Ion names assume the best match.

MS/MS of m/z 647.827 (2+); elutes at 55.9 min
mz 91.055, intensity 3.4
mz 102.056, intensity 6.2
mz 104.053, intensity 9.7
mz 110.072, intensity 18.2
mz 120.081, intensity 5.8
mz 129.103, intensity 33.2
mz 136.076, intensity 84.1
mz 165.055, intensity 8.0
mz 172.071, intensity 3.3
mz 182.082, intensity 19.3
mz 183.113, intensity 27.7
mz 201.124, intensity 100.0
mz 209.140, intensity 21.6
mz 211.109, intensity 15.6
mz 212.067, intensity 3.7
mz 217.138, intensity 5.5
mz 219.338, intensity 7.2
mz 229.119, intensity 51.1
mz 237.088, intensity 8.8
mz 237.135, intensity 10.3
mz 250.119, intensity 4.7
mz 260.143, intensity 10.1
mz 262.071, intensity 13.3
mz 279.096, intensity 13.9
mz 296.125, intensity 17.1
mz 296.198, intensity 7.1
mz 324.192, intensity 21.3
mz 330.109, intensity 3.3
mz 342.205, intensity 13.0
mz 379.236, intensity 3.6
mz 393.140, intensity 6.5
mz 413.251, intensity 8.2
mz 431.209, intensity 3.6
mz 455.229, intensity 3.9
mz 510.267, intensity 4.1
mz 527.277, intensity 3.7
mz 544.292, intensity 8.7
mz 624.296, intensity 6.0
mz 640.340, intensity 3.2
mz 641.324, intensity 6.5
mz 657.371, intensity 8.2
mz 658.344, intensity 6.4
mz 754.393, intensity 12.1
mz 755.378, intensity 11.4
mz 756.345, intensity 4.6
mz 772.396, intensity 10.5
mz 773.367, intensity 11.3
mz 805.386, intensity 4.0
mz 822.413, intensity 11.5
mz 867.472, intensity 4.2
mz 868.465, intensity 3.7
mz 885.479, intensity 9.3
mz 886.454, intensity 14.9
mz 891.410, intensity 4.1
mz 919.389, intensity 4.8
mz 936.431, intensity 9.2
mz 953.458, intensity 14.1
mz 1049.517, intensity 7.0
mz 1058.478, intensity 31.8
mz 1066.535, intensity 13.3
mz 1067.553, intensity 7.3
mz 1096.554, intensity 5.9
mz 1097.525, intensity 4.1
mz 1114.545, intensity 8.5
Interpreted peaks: a1 102.056; imm M 104.053; imm Y 136.076; internal GN 172.071; y1 182.082; a2 201.124; b2-H2O 211.109; b2 229.119; internal MK 260.143; y2-NH3 279.096; y2 296.125; b3-H2O 324.192; b3 342.205; y3-NH3 393.140; internal KGNI 413.251; internal MKGN 431.209; b4-H2O 455.229; b6-H2O 640.340; b6-NH3 641.324; b7-H2O 754.393; b7-NH3 755.378; b7 772.396; y7-NH3 805.386; y7 822.413; b8-H2O 867.472; b8-NH3 868.465; b8 885.479; y8-NH3 936.431; y8 953.458; y9-NH3 1049.517; y9 1066.535; b10-NH3 1096.554
ID: EVIMKGNINNY
Certainty: secure, 99%
Modifications: none | Bonds covered: 7 of 10 | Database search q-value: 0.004 | Protein: Nucleosome-remodeling factor subunit BPTF (BPTF, Q12830) | Species: Homo sapiens | Stretches of unproven order: E1-V2, K5-N7

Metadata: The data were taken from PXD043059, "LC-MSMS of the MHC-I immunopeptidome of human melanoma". Sample species: Homo sapiens. Data were acquired on peptides that had not been treated with a protease. Mass spectrometer: orbitrap.